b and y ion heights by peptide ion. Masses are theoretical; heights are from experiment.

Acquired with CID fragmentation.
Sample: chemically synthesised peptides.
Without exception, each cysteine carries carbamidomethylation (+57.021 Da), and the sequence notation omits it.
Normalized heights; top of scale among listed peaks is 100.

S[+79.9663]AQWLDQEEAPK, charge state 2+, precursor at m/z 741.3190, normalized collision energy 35
239.043 , 2 b2
244.166 , 24 y2
315.203 , 20 y3
367.101 , 30 b3
444.245 , 11 y4
553.181 , 32 b4
558.272 , 5 y9(2+)
573.288 , 17 y5
622.301 , 36 y10(2+)
666.265 , 36 b5
701.346 , 21 y6
781.292 , 4 b6
816.373 , 100 y7
909.350 , 4 b7
929.457 , 65 y8
1038.393 , 3 b8
1115.537 , 100 y9
1167.435 , 11 b9
1238.473 , 16 b10

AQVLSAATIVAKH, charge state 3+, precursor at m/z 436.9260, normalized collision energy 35
156.077 , 3 y1
200.103 , 19 b2
299.171 , 6 b3
405.745 , 2 y8(2+)
412.255 , 2 b4
449.261 , 9 y9(2+)
454.277 , 2 y4
505.803 , 52 y10(2+)
555.338 , 100 y11(2+)
619.367 , 2 y12(2+)

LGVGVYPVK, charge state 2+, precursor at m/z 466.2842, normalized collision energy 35
147.113 , 2 y1
171.113 , 8 b2
270.181 , 14 b3
327.203 , 7 b4
343.234 , 13 y3
381.231 , 55 y7(2+)
426.271 , 19 b5
506.297 , 41 y4
589.334 , 8 b6
605.366 , 16 y5
662.387 , 100 y6
761.456 , 27 y7
785.456 , 10 b8
818.477 , 21 y8

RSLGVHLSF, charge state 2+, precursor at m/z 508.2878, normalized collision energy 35
166.086 , 5 y1
253.118 , 8 y2
325.690 , 90 b6(2+)
357.224 , 1 b3
366.202 , 4 y3
382.232 , 63 b7(2+)
414.246 , 4 b4
425.748 , 100 b8(2+)
513.314 , 17 b5
650.373 , 35 b6
763.457 , 11 b7
772.435 , 1 y7
850.489 , 2 b8

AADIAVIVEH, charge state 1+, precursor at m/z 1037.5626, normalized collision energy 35
371.193 , 9 b4
384.188 , 20 y3
442.230 , 17 b5
497.272 , 29 y4
541.298 , 75 b6
596.340 , 11 y5
654.382 , 100 b7
667.377 , 11 y6
753.451 , 65 b8
780.461 , 33 y7
882.493 , 67 b9
895.488 , 7 y8
966.525 , 3 y9

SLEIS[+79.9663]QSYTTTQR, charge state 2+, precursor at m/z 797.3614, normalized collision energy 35
303.178 , 9 y2
330.166 , 30 b3
404.225 , 45 y3
443.250 , 19 b4
505.273 , 72 y4
576.240 , 2 y9(2+)
606.321 , 100 y5
632.782 , 14 y10(2+)
697.303 , 23 y11(2+)
738.307 , 4 b6
753.845 , 11 y12(2+)
769.384 , 62 y6
825.339 , 7 b7
856.416 , 54 y7
984.474 , 16 y8
988.402 , 6 b8
1089.450 , 7 b9
1151.473 , 65 y9
1190.498 , 4 b10
1264.557 , 17 y10
1291.545 , 1 b11
1419.604 , 3 b12

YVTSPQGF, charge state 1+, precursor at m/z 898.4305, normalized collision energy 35
351.166 , 2 y3
448.219 , 100 y4
451.219 , 3 b4
676.330 , 5 b6
733.352 , 11 b7

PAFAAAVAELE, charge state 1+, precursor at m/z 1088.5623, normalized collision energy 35
316.166 , 1 b3
387.203 , 3 b4
458.240 , 7 b5
529.277 , 26 b6
628.345 , 39 b7
631.330 , 1 y6
699.382 , 26 b8
702.367 , 1 y7
773.404 , 5 y8
828.425 , 80 b9
941.509 , 100 b10

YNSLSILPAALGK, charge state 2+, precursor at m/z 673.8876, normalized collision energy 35
204.134 , 4 y2
278.114 , 21 b2
278.676 , 4 y6(2+)
317.218 , 9 y3
365.146 , 13 b3
388.255 , 7 y4
391.760 , 2 y8(2+)
435.276 , 2 y9(2+)
459.293 , 5 y5
478.230 , 12 b4
491.818 , 2 y10(2+)
535.334 , 3 y11(2+)
556.345 , 86 y6
565.262 , 12 b5
592.356 , 6 y12(2+)
669.429 , 4 y7
782.513 , 45 y8
791.430 , 13 b7
869.545 , 100 y9
888.483 , 7 b8
959.520 , 3 b9
982.630 , 19 y10
1030.557 , 7 b10
1069.662 , 45 y11
1143.641 , 13 b11
1183.704 , 1 y12
1200.662 , 2 b12

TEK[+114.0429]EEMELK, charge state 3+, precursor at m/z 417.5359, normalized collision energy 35
147.113 , 4 y1
231.098 , 24 b2
237.121 , 5 b3(2+)
260.197 , 27 y2
260.644 , 5 y4(2+)
301.643 , 15 b4(2+)
325.165 , 3 y5(2+)
366.164 , 15 b5(2+)
389.239 , 20 y3
389.686 , 7 y6(2+)
431.684 , 3 b6(2+)
473.235 , 7 b3
496.205 , 11 b7(2+)
510.755 , 100 y7(2+)
520.280 , 40 y4
552.747 , 3 b8(2+)
575.276 , 5 y8(2+)
602.278 , 4 b4
649.323 , 17 y5
731.321 , 3 b5
778.365 , 3 y6

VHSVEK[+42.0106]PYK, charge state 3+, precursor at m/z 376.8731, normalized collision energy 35
147.113 , 2 y1
204.118 , 20 y3(2+)
237.135 , 2 b2
276.642 , 8 b5(2+)
289.171 , 8 y4(2+)
310.176 , 4 y2
353.692 , 5 y5(2+)
361.695 , 100 b6(2+)
407.229 , 94 y3
410.222 , 2 b7(2+)
423.235 , 7 b4
446.742 , 1 y7(2+)
491.753 , 3 b8(2+)
552.278 , 6 b5
577.334 , 11 y4
722.383 , 8 b6